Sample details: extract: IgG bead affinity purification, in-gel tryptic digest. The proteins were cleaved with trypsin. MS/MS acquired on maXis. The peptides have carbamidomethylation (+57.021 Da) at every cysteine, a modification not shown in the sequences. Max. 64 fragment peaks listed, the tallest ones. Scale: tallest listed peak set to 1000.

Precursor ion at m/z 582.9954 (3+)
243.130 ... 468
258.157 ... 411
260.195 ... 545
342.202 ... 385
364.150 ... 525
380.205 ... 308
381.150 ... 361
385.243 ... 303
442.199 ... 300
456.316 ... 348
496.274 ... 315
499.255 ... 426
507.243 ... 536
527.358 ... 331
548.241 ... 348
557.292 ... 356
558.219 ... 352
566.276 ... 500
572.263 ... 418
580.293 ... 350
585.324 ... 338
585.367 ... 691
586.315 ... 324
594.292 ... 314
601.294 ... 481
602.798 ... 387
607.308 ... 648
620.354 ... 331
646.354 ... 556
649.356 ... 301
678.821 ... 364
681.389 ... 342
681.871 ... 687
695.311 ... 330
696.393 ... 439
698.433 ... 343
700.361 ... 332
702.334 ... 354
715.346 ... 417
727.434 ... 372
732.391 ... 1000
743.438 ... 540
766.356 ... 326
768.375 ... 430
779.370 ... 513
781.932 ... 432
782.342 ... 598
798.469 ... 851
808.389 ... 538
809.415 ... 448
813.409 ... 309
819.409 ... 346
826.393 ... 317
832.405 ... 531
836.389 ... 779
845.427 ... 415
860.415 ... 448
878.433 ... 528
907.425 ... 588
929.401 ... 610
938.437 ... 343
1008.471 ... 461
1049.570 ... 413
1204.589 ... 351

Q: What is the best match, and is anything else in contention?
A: ALVTALENHAAEAPVLK (firm, 99%)

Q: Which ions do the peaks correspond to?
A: [(732.391, "y14²⁺"), (798.469, "y8"), (681.871, "y13²⁺"), (646.354, "y12²⁺"), (260.195, "y2"), (781.932, "y15²⁺"), (1049.570, "y10"), (727.434, "y7"), (381.150, "int ENH"), (456.316, "y4"), (527.358, "y5"), (385.243, "b4")]

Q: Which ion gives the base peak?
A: m/z 732.391 is identified as y14²⁺, representing the last 14 residues (TALENHAAEAPVLK), charge 2+.

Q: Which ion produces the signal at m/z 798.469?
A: What appears at m/z 798.469 is y8, namely the last 8 residues (AAEAPVLK), charge 1+.